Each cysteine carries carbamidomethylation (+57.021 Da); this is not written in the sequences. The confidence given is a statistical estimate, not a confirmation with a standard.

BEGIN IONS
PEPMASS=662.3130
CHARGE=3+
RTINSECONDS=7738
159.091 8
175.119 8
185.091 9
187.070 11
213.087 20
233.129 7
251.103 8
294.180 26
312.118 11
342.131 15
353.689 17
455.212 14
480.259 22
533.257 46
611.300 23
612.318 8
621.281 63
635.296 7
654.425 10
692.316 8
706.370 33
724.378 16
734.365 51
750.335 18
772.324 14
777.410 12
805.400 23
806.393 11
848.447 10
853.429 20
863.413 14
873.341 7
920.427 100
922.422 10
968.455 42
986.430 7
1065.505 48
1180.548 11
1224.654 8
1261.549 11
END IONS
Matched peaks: {"y2 +FK": 294.180, "y3 +W": 480.259, "y4 +M": 611.300, "y5 +I": 724.378, "y6 +E": 853.429, "y7 +D": 968.455, "y8 +P": 1065.505, "y8++": 533.257, "b5": 621.281, "b6 +I": 734.365, "b7 +A": 805.400, "b8 +D": 920.427, "b11 +PDE": 1261.549, "a6": 706.370, "a7": 777.410, "internal DP-CO": 185.091, "internal AD": 187.070, "internal DP": 213.087, "internal PDE": 342.131, "internal PDEI": 455.212, "W immonium": 159.091}
First choice: MREFGIADPDEIMWFK
Certainty: confident
Modifications: none
Formula: C91H133N21O25S2
Error: -2.6 ppm
Matched intensity: 76%
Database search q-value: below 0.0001
Organism: Homo sapiens
Measured neutral mass: 1983.917 Da
Stretches of unproven order: M1-G5, F15-K16

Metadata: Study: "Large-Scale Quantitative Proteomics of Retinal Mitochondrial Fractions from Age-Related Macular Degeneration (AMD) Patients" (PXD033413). Biological source: Homo sapiens. enzyme=trypsin. Instrument for these spectra: Orbitrap Fusion Lumos.